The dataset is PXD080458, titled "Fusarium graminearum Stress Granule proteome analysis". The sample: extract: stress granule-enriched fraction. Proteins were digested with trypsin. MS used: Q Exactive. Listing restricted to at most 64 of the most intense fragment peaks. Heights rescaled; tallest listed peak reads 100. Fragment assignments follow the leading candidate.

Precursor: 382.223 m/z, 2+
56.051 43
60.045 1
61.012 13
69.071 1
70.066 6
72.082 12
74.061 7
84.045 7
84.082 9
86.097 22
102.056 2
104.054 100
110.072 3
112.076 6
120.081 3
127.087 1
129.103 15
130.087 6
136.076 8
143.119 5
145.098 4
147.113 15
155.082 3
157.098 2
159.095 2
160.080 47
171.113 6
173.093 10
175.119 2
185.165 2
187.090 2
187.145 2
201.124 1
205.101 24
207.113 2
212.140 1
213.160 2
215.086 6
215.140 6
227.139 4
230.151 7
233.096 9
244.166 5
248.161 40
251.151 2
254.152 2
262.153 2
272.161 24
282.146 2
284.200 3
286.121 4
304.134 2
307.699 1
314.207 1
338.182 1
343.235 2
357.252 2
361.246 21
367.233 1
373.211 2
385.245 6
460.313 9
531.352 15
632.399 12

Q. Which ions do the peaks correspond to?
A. 147.113 [y1], 248.161 [y2], 361.246 [y3], 460.313 [y4], 531.352 [y5], 632.399 [y6], 233.096 [b2], 304.134 [b3], 129.103 [y1-H2O], 130.087 [y1-NH3], 230.151 [y2-H2O], 343.235 [y3-H2O], 307.699 [y6-H2O^2], 215.086 [b2-H2O], 286.121 [b3-H2O], 205.101 [a2], 143.119 [internal AV-CO], 145.098 [internal TA-CO], 155.082 [internal TA-H2O], 171.113 [internal AV], 173.093 [internal TA], 185.165 [internal VI-CO], 187.145 [internal IT-CO], 213.160 [internal VI], 215.140 [internal IT], 254.152 [internal TAV-H2O], 272.161 [internal TAV], 284.200 [internal AVI], 314.207 [internal VIT], 385.245 [internal TAVI], 72.082 [immonium V], 74.061 [immonium T], 84.082 [immonium K-NH3], 86.097 [immonium L/I], 104.054 [immonium M]

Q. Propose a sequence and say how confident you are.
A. MTAVITK
Assignment confidence: 99%